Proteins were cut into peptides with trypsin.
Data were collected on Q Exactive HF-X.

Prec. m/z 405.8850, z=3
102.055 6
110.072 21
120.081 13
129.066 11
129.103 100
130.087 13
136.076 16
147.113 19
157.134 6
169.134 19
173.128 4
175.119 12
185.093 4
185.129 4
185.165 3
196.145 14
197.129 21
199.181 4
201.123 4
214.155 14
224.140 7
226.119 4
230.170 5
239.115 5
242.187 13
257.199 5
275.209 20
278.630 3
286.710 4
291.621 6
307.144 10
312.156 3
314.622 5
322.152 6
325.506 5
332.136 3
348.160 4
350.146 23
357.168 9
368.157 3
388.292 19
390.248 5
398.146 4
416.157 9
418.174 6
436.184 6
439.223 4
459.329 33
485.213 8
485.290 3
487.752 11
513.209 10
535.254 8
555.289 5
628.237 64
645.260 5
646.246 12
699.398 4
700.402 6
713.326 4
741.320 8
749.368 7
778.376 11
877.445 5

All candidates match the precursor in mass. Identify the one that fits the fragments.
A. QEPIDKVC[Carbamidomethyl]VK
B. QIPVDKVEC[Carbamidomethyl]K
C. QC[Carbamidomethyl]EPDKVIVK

Choose B, QIPVDKVEC[Carbamidomethyl]K. Count of matched b and y ions: 1 for A, 8 for B and 1 for C.

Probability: 99%
Fragment matches:
| m/z | ion |
|---|---|
| 147.11 | y1+ |
| 307.14 | y2+ |
| 436.18 | y3+ |
| 535.25 | y4+ |
| 778.38 | y6+ |
| 877.45 | y7+ |
| 439.22 | y7++ |
| 487.75 | y8++ |
| 325.51 | y8+++ |
| 129.10 | y1-H2O+ |
| 130.09 | y1-NH3+ |
| 418.17 | y3-H2O+ |
| 224.14 | b2-H2O+ |
| 214.16 | a2+ |
| 102.06 | Imm-E |
Likely also present: ETHYDIALKK/3 at m/z 406.55, with y2+ 275.21, b3+ 368.16, y3+ 388.29, y4+ 459.33, b5+ 646.25